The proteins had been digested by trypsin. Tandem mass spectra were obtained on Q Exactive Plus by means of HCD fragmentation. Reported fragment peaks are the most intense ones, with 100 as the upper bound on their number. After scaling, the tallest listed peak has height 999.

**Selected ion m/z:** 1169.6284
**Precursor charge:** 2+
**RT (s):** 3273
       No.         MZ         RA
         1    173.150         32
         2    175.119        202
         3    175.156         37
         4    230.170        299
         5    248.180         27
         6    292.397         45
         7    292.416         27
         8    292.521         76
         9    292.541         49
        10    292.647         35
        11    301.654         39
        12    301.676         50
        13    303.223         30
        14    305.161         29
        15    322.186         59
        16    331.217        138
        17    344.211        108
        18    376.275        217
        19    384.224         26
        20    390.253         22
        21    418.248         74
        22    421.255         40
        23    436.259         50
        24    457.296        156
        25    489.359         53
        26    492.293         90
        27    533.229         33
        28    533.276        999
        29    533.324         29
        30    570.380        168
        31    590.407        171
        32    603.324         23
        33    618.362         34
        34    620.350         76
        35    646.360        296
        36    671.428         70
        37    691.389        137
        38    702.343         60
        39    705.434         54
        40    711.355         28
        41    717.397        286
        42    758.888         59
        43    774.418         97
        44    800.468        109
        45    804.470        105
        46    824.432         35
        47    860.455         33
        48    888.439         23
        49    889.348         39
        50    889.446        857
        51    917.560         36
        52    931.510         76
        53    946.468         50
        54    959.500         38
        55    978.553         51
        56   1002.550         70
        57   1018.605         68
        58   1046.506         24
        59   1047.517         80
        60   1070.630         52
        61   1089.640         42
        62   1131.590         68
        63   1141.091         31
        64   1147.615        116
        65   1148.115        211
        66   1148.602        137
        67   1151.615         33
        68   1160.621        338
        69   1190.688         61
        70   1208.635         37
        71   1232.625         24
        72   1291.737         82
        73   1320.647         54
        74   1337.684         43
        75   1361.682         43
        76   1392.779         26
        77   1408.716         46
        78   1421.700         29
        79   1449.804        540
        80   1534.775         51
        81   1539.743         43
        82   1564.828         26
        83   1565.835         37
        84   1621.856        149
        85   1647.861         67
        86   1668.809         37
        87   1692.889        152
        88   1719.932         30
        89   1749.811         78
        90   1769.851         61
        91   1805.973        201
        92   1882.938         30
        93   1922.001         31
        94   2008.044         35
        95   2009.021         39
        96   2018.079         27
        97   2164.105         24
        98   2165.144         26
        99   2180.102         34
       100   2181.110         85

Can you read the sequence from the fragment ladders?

Precursor m/z 1169.6284, charge 2+, neutral mass 2337.242 Da.

y series from the C-terminal end, starting value H2O + H+ (19.018):
y1 175.119: +156.101 = R
y2 322.186: +147.067 = F
y3 421.255: +99.069 = V
y4 492.293: +71.038 = A
y5 620.350: +128.057 = Q
y6 691.389: +71.039 = A
y7 804.470: +113.081 = L/I
y8 917.560: +113.090 = L/I
y9 1018.605: +101.045 = T
y10 1089.640: +71.035 = A
y11 1190.688: +101.048 = T
y12 1291.737: +101.049 = T
y13 1392.779: +101.042 = T
y14 1449.804: +57.025 = G
y15 1564.828: +115.024 = D
y16 1621.856: +57.028 = G
y17 1692.889: +71.033 = A
y18 1805.973: +113.084 = L/I
y20 2008.044: +202.071 = a gap that may be A + M, or D + S (this step gives no order)
End of the y ladder to MH+: 330.21 = T with the terminal +229.16

The b series goes from the N-terminus, and its starting value is a proton (1.007):
b1 331.217: +330.210 = T with the terminal +229.16
b2 418.248: +87.031 = S
b3 533.276: +115.028 = D
b4 646.360: +113.084 = L/I
b5 717.397: +71.037 = A
b6 774.418: +57.021 = G
b7 889.446: +115.028 = D
b8 946.468: +57.022 = G
b9 1047.517: +101.049 = T
b? 1320.647: +273.130 = a gap that may be C(+57.02) + L/I, or S + W (this step gives no order)
b? 1421.700: +101.053 = T
b? 1534.775: +113.075 = L/I
b? 1647.861: +113.086 = L/I

We match the spectrum to (+229.16)-TSDIAGDGTTTATILAQAVFR, calculated mass 2337.238 Da. The ladders do not distinguish L from I.

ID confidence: 0.99
Peak identities: 533.276 [b3], 889.446 [b7], 1449.804 [y14], 1160.621 [prec-H2O 2+], 230.170 [tag ion], 646.360 [b4], 717.397 [b5], 175.119 [y1], 1805.973 [y18], 1692.889 [y17], 1621.856 [y16], 331.217 [b1], 691.389 [y6], 804.470 [y7], 774.418 [b6], 492.293 [y4], 1291.737 [y12], 1047.517 [b9], 620.350 [y5], 418.248 [b2], 1018.605 [y9], 1647.861 [b15], 1190.688 [y11], 322.186 [y2], 1320.647 [b12], 1534.775 [b14], 946.468 [b8], 1089.640 [y10], 421.255 [y3], 1565.835 [y15 isotope], 917.560 [y8], 2008.044 [y20], 618.362 [a4], 303.223 [a1], 1421.700 [b13], 305.161 [y2-NH3], 384.224 [internal-LAQA], 1392.779 [y13], 1564.828 [y15], 603.324 [y5-NH3], 390.253 [a2]